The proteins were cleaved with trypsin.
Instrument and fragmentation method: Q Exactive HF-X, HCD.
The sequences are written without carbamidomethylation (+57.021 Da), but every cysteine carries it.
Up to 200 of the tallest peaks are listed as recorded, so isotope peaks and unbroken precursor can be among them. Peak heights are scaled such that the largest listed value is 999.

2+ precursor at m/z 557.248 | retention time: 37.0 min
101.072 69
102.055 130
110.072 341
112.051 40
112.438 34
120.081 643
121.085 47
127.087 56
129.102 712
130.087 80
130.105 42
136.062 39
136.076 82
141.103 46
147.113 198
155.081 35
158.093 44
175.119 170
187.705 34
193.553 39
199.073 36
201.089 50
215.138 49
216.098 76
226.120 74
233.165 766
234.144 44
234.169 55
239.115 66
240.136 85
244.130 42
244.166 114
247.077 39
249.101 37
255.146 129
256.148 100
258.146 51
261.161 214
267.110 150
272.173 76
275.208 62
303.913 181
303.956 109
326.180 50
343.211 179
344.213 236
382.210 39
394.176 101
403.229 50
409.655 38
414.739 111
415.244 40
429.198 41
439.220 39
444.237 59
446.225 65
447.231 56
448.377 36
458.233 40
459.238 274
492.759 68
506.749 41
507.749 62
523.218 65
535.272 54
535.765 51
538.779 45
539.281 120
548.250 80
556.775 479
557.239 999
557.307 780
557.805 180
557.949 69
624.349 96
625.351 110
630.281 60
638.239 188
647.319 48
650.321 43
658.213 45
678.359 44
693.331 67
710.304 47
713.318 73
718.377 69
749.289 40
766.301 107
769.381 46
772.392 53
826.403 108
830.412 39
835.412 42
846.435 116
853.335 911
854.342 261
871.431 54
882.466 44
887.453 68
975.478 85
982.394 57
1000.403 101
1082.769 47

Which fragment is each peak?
{"101.072": "immonium Q", "102.055": "immonium E", "120.081": "immonium F", "121.085": "immonium F 13C", "129.102": "y1-H2O", "130.087": "y1-NH3", "130.105": "y1-H2O 13C", "147.113": "y1", "233.165": "a2", "234.144": "y2", "234.169": "a2 13C", "261.161": "b2", "394.176": "y3", "523.218": "y4", "638.239": "y5", "766.301": "y6", "853.335": "y7", "854.342": "y7 13C", "982.394": "y8-H2O", "1000.403": "y8"}

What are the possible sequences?
LFSQDECSK (0.99)

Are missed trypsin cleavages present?
No missed cleavages.

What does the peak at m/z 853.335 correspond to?
m/z 853.335 is identified as y7, representing the last 7 residues (SQDECSK), charge 1+.